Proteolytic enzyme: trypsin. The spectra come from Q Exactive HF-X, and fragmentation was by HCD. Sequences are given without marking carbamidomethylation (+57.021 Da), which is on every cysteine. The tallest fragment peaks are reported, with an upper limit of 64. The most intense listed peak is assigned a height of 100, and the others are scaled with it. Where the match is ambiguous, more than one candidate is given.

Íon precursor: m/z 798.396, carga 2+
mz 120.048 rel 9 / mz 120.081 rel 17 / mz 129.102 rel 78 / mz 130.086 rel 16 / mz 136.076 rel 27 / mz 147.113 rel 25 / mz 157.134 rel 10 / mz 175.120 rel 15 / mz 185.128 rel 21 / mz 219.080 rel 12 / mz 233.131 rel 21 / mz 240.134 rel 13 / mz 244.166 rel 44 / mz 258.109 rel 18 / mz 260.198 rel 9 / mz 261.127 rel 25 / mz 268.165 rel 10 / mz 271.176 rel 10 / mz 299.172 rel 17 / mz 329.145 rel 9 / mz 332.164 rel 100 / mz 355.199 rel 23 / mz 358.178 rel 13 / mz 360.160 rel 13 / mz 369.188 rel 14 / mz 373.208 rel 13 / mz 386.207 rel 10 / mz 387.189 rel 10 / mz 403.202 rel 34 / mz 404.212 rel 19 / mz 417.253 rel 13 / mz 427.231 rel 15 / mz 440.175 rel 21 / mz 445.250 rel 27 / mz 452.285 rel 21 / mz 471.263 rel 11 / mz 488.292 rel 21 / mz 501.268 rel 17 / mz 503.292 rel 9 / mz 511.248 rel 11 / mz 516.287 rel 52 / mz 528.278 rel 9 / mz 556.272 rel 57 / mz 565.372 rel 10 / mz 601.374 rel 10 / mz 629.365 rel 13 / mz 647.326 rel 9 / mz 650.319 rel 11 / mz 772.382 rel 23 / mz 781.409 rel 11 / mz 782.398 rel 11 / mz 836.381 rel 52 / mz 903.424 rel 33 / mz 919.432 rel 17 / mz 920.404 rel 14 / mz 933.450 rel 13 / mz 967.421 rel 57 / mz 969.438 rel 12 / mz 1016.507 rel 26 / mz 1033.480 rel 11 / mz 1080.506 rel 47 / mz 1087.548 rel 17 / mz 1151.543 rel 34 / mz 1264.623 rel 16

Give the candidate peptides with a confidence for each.
1. LAM[Oxidation]LAIMGEM[Oxidation]VQEK	secure, 99%

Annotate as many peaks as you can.
147.113 -> y1; 404.212 -> y3; 650.319 -> y5; 836.381 -> y7; 967.421 -> y8; 1080.506 -> y9; 1151.543 -> y10; 1264.623 -> y11; 185.128 -> b2; 332.164 -> b3; 445.250 -> b4; 516.287 -> b5; 629.365 -> b6; 129.102 -> y1-H2O; 130.086 -> y1-NH3; 386.207 -> y3-H2O; 387.189 -> y3-NH3; 772.382 -> y7-CH4SO; 903.424 -> y8-CH4SO; 1016.507 -> y9-CH4SO; 1087.548 -> y10-CH4SO; 268.165 -> b3-CH4SO; 427.231 -> b4-H2O; 452.285 -> b5-CH4SO; 565.372 -> b6-CH4SO; 157.134 -> a2; 417.253 -> a4; 488.292 -> a5; 601.374 -> a6; 403.202 -> int. AM[Oxidation]LA

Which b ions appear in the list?
b2, b3, b4, b5 and b6.

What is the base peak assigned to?
That's b3 at m/z 332.164, in other words the first 3 residues (LAM), charge 1+.

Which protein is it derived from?
Light harvesting complex protein (LHCP29, D7FPU8), residues 178 to 191.

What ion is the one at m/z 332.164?
The peak at m/z 332.164 is the ion b3, which here means the first 3 residues (LAM), charge 1+.